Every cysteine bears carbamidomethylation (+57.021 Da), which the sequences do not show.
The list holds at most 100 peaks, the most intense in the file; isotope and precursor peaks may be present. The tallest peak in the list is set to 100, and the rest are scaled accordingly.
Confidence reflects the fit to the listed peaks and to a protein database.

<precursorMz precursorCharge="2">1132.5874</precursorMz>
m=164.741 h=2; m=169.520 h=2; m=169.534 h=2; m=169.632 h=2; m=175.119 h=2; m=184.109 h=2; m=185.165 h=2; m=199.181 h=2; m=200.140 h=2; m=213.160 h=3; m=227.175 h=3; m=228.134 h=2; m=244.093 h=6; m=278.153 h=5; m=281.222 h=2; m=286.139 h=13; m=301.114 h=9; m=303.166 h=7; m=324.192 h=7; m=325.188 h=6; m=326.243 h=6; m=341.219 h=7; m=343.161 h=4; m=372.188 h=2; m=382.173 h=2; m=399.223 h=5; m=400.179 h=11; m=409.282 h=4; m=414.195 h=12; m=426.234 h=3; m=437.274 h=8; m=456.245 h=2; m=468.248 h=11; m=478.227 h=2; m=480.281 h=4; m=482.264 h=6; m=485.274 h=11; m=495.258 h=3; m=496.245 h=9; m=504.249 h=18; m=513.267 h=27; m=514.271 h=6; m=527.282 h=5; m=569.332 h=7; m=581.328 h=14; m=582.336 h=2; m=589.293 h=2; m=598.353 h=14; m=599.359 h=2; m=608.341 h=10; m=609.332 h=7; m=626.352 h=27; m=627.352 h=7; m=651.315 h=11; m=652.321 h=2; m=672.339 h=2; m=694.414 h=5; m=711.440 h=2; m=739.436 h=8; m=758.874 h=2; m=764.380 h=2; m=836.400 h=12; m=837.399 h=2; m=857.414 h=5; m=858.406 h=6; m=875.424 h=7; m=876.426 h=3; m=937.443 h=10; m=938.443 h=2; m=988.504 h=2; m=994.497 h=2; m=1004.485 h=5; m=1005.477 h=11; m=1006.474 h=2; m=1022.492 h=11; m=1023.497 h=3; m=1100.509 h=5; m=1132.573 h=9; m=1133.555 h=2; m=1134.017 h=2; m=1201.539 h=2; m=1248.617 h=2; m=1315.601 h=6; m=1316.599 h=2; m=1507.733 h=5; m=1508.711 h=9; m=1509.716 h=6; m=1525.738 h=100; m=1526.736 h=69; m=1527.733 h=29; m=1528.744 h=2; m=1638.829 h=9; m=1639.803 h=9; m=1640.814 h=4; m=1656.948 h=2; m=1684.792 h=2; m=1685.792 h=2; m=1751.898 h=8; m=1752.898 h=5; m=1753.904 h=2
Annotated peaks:
278.153 → y2 +MK
504.249 → y4 +PE
651.315 → y5 +F
836.400 → y7 +GQ
937.443 → y8 +T
1100.509 → y9 +Y
1315.601 → y11 +NT
1525.738 → y13 +PL
1638.829 → y14 +I
1751.898 → y15 +L
286.139 → b3 +LGD
414.195 → b4 +Q
513.267 → b5 +V
626.352 → b6 +L
739.436 → b7 +I
1507.733 → y13-H2O
1508.711 → y13-NH3
495.258 → b5-H2O
496.245 → b5-NH3
608.341 → b6-H2O
609.332 → b6-NH3
485.274 → a5
598.353 → a6
711.440 → a7
185.165 → internal VL-CO
199.181 → internal LI-CO
200.140 → internal QV-CO
213.160 → internal VL
227.175 → internal LI
228.134 → internal QV
244.093 → internal DQ
301.114 → internal GDQ
325.188 → internal PLN
326.243 → internal VLI
341.219 → internal QVL
343.161 → internal DQV
426.234 → internal PLNT
456.245 → internal DQVL
514.271 → b5 iso1
599.359 → a6 iso1
627.352 → b6 iso1
652.321 → y5 iso1
837.399 → y7 iso1
938.443 → y8 iso1
1316.599 → y11 iso1
1509.716 → y13-NH3 iso1
1526.736 → y13 iso1
1527.733 → y13 iso2
1528.744 → y13 iso3
1752.898 → y15 iso1
1753.904 → y15 iso2
Top candidate: LGDQVLIPLNTYTGQFPEMK, almost certain
Modifications: none
Formula: C103H162N24O31S
Precursor error: +1.9 ppm
Matched intensity: 71%
Backbone bonds with an ion: 12 of 19
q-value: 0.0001
Protein: Amphiphysin (Amph, Q7KLE5)
Location: 113-132
Species: Drosophila melanogaster
Neutral mass: 2263.160 Da

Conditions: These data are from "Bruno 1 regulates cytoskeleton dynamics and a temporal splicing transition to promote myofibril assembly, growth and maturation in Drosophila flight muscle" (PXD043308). Taxonomy: Drosophila melanogaster. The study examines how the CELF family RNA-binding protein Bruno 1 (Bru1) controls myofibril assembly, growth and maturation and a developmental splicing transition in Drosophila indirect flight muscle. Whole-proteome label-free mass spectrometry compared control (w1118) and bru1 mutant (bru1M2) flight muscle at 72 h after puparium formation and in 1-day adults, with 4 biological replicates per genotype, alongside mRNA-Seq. Proteins were proteolysed with trypsin. The instrument was Q Exactive HF, and the fragmentation method was HCD.